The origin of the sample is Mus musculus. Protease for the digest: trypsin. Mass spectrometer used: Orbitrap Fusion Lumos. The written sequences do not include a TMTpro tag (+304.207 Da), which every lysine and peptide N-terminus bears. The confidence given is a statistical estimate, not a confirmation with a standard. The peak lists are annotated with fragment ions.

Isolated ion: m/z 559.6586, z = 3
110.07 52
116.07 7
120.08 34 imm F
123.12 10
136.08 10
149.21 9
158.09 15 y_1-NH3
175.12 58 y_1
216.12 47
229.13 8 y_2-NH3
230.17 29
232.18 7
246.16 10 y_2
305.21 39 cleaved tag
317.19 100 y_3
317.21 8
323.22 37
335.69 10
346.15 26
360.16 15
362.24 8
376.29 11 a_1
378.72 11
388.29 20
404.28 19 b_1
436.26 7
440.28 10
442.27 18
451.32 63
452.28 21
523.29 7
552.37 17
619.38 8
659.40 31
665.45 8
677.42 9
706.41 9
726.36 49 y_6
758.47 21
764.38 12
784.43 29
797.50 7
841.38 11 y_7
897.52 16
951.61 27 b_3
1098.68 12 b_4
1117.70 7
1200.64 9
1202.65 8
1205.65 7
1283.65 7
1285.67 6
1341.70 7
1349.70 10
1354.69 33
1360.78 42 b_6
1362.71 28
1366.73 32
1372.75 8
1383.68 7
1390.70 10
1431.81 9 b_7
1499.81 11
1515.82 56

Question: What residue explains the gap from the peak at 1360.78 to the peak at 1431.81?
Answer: Gap of 71.03 observed, consistent with residue mass 71.04 for alanine (A).

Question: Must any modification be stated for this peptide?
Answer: No.

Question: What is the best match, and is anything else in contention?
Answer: VKDFFDAAR (99%)

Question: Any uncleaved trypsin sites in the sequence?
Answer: 1 found, after K2.

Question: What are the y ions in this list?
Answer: y1, y2, y3, y6 and y7.